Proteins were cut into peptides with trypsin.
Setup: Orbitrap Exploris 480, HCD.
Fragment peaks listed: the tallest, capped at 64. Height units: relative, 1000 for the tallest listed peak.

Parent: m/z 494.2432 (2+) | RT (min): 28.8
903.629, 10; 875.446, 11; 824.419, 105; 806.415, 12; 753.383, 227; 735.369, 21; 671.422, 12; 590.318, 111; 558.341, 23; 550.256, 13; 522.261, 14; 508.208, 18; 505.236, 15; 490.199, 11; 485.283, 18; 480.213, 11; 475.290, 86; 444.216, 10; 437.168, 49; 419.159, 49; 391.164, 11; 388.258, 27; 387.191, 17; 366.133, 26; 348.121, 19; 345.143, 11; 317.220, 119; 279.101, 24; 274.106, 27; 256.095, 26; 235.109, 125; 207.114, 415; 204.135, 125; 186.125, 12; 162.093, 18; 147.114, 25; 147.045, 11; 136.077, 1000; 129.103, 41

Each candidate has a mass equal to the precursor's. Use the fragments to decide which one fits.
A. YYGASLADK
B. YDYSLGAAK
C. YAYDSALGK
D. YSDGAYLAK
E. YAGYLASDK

Candidate C. The matched b and y ions number 2 for A, 3 for B, 9 for C, 3 for D and 4 for E.

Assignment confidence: 0.99
Ions assigned: 129.10 -> y1-H2O, 136.08 -> imm(Y), 147.11 -> y1, 186.13 -> y2-H2O, 204.14 -> y2, 207.11 -> a2, 235.11 -> b2, 256.10 -> internal DSA-H2O, 274.11 -> internal DSA, 279.10 -> internal YD, 317.22 -> y3, 348.12 -> internal YDS-H2O, 366.13 -> internal YDS, 387.19 -> internal DSAL, 388.26 -> y4, 437.17 -> internal AYDS, 475.29 -> y5, 590.32 -> y6, 735.37 -> y7-H2O, 753.38 -> y7, 806.42 -> y8-H2O, 824.42 -> y8